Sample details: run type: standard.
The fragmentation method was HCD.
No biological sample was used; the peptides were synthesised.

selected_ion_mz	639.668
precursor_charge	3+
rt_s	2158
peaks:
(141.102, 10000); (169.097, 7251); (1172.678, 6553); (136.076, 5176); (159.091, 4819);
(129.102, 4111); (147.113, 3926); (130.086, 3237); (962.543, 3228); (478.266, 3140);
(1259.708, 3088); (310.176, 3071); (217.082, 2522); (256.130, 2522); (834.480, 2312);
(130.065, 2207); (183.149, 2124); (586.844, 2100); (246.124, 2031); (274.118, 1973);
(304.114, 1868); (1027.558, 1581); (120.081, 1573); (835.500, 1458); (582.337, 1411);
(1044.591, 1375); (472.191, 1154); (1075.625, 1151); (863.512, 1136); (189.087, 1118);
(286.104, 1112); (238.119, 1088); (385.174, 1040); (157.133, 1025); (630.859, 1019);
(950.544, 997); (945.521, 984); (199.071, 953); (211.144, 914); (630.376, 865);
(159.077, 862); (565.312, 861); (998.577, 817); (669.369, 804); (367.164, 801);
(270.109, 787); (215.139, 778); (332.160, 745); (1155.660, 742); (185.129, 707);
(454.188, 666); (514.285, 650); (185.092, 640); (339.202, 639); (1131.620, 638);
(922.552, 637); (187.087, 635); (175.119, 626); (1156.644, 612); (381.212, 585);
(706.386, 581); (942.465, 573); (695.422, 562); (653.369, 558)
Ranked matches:
* PASESWSPIQSRIPAYK (confidence 0.99)
Elemental formula: C87H133N23O26; Calculated monoisotopic mass: 1915.9792 Da; Bond coverage: 12 of 16; Order not fixed by the main ion series: P1-A2, S5-W6, S11-I13
Annotated peaks:
y1	147.11
y2	310.18
y3	381.21
y4	478.27
y7	834.48
y8	962.54
y9	1075.63
y10	1172.68
y10++	586.84
y11	1259.71
b2	169.10
b3	256.13
b4	385.17
y1-H2O	129.10
y1-NH3	130.09
y8-NH3	945.52
y10-NH3	1155.66
b3-H2O	238.12
b4-H2O	367.16
b5-H2O	454.19
a2	141.10
AS internal	159.08
PI-CO internal	183.15
SP internal	185.09
SE-CO internal	189.09
SE-H2O internal	199.07
PI internal	211.14
SE internal	217.08
SW-CO internal	246.12
SW internal	274.12
SES-H2O internal	286.10
SES internal	304.11
PAY internal	332.16
PIQ internal	339.20
PIQSR internal	582.34
PIQSRI internal	695.42
imm. Y	136.08
imm. W	159.09